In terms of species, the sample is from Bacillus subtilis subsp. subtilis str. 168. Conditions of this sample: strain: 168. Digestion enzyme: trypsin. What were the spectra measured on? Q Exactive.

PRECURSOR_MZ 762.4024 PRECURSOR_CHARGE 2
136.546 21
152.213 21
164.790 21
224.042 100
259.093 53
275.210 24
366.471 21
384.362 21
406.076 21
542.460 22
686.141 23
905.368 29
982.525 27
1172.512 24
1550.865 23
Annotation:
* 275.210 = y2 +KK
* 982.525 = y8
* 259.093 = b2 +EE
Interpretation: EEIGLTTDQYVKK
Confidence: 90%
Other possibilities: none found
Elemental formula: C67H110N16O24 | Theoretical neutral mass: 1522.7879 Da | Protein match: Holliday junction branch migration complex subunit RuvA (ruvA, O05392) | Position in protein: 182-194